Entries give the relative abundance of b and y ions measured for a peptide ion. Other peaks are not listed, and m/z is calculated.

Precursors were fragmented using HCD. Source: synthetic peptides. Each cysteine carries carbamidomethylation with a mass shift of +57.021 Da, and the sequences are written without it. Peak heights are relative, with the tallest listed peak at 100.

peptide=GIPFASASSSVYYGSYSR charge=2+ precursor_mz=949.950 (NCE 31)
171.113 15 b2
175.119 67 y1
262.151 26 y2
268.166 1 b3
415.234 9 b4
425.214 9 y3
486.271 21 b5
512.246 33 y4
569.268 57 y5
573.303 6 b6
628.283 10 y11(2+)
644.340 6 b7
731.372 14 b8
732.331 19 y6
864.897 28 y16(2+)
895.394 89 y7
905.436 1 b10
921.439 8 y17(2+)
994.463 20 y8
1081.495 33 y9
1167.568 24 b12
1168.527 52 y10
1255.559 100 y11
1326.596 32 y12
1413.628 87 y13
1484.665 50 y14
1631.734 24 y15
1728.786 1 y16

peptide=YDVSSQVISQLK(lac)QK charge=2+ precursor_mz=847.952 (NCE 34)
147.113 100 y1
279.098 61 b2
378.166 18 b3
475.287 54 y3
588.372 23 y4
803.462 87 y6
916.546 62 y7
1015.615 36 y8
1230.705 22 y10
1317.737 19 y11

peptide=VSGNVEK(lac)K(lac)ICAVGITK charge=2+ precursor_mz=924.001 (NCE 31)
147.113 88 y1
187.108 25 b2
248.160 100 y2
358.172 33 b4
361.245 34 y3
418.266 51 y4
457.241 17 b5
588.372 22 y6
695.884 2 y11(2+)
715.371 20 b12(2+)
743.882 11 b13(2+)
748.402 16 y7
786.399 2 b7
1099.599 4 b9
1259.630 29 b10
1429.736 7 b12

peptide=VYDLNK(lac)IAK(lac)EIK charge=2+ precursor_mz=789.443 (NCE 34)
147.113 100 y1
260.197 52 y2
263.139 23 b2
378.166 53 b3
589.356 28 y4
660.393 63 y5
773.477 61 y6
973.593 22 y7
1087.636 44 y8
1200.720 25 y9
1315.747 50 y10

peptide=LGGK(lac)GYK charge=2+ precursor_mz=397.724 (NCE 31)
147.113 13 y1
171.113 12 b2
228.134 1 b3
243.140 1 b5(2+)
284.160 1 y4(2+)
310.176 4 y2
312.671 2 y5(2+)
341.182 2 y6(2+)
367.198 10 y3
428.250 1 b4
485.272 1 b5
567.314 3 y4
624.335 23 y5
648.335 1 b6
681.357 100 y6

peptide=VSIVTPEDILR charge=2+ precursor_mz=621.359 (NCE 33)
175.119 8 y1
187.108 14 b2
288.203 2 y2
300.192 16 b3
371.708 14 y6(2+)
399.260 3 b4
401.287 15 y3
422.232 7 y7(2+)
500.308 2 b5
516.314 8 y4
645.357 4 y5
742.409 100 y6
843.457 88 y7
942.525 74 y8
1055.609 14 y9
1142.642 12 y10